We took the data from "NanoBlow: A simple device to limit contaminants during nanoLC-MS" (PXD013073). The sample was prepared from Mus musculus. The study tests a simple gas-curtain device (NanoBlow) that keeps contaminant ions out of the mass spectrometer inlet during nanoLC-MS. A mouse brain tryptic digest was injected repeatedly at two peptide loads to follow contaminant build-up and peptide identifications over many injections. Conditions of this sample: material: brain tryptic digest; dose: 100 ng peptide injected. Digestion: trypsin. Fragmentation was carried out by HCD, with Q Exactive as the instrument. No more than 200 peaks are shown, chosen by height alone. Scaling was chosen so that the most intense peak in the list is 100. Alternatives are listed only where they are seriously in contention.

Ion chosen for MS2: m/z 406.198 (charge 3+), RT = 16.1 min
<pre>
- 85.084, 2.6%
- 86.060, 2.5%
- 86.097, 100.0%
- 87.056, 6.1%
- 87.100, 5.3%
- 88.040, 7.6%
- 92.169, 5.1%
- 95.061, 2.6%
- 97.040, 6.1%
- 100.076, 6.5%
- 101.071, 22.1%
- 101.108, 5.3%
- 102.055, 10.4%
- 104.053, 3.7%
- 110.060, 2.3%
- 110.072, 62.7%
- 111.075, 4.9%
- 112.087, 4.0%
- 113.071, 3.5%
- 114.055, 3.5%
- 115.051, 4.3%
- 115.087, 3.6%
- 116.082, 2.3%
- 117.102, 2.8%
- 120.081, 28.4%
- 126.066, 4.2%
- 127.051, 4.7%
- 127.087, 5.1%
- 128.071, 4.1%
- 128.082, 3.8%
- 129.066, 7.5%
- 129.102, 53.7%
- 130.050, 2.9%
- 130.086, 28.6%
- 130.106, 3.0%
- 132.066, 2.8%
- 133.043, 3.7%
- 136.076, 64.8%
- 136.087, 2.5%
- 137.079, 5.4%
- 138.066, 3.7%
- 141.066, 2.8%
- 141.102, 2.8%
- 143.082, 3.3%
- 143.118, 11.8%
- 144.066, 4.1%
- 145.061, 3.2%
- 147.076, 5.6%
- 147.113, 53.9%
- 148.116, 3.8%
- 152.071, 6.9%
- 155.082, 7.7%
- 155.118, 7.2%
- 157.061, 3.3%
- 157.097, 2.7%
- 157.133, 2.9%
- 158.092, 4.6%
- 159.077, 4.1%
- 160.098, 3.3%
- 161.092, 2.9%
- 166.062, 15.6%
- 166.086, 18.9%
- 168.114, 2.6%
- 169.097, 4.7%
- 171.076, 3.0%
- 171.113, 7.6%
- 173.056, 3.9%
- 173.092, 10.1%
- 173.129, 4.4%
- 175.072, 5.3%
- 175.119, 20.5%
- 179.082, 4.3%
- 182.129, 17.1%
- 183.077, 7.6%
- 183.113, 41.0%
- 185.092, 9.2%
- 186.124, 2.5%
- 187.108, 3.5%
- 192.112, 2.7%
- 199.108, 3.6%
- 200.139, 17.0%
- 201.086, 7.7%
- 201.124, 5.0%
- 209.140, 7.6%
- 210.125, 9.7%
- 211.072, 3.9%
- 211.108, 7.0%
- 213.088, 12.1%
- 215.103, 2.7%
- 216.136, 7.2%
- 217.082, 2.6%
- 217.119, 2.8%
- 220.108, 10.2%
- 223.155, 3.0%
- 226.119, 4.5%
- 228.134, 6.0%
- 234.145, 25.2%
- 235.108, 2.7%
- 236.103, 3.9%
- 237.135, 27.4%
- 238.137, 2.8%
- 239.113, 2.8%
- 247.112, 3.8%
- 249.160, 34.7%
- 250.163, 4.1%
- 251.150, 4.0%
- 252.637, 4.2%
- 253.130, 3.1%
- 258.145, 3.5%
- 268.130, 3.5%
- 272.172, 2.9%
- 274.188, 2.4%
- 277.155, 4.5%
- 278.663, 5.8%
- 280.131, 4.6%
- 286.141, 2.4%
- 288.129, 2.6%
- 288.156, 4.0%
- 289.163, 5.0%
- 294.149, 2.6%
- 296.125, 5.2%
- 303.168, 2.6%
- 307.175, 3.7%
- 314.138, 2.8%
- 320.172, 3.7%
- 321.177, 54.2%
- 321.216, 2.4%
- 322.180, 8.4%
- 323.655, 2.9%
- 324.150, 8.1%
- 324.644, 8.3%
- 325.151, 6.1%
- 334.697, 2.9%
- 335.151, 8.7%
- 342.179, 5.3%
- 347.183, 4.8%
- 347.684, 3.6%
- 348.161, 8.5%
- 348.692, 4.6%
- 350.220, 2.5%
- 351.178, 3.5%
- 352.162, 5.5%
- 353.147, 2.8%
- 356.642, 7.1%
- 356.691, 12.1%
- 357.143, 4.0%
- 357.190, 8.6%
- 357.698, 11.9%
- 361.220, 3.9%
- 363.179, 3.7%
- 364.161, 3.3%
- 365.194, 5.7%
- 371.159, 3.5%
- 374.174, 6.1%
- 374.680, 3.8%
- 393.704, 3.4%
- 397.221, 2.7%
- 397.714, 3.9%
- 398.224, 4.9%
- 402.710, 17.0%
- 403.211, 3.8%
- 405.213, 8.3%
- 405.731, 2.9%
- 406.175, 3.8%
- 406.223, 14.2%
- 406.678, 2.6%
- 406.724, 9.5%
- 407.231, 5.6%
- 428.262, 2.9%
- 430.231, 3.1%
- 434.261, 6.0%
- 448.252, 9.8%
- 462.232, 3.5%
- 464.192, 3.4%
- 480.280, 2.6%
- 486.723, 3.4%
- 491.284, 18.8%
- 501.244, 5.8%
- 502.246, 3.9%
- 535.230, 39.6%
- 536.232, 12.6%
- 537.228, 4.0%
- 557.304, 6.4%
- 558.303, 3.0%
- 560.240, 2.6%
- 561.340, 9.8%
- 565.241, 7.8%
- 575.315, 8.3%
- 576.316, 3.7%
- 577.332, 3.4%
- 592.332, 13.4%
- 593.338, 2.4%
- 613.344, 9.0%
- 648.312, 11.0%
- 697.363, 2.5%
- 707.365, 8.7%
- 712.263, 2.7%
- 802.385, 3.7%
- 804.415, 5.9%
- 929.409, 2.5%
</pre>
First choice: QM[+15.9949]HPDTGISSK (prob. 99%)
Modifications: oxidation on M2 | Molecular formula: C49H81N15O19S | Calculated monoisotopic mass: 1215.5554 Da | Backbone bonds with an ion: 8 of 10 | Protein match: Core Histone H2A/H2B/H3 domain-containing protein (H2bc22, Q8C622) | Position in protein: 48-58 | Observed mass: 1215.572 Da
Fragment annotation: y1 (147.11) | y2 (234.15) | y3 (321.18) | y3^2 (161.09) | y4 (434.26) | y5 (491.28) | y6 (592.33) | y7 (707.37) | y8 (804.42) | y8^2 (402.71) | y1-H2O (129.10) | y1-NH3 (130.09) | y2-H2O (216.14) | y2-NH3 (217.12) | y3-H2O (303.17) | y6-NH3 (575.32) | y6-NH3^2 (288.16) | y8-H2O^2 (393.70) | y9-H2O^2 (462.23) | a1 (101.07) | int GIS (258.15) | int PDT-H2O (296.13) | int PDT (314.14) | int PDTG (371.16) | imm(L/I) (86.10) | imm(D) (88.04) | imm(K) (101.11) | imm(M) (104.05) | imm(H) (110.07) | imm(L/I) 13C (87.10) | imm(H) 13C (111.08) | y1-H2O 13C (130.11) | y1 13C (148.12) | y3 13C (322.18) | y8^2 13C (403.21) | y6-NH3 13C (576.32) | y6 13C (593.34)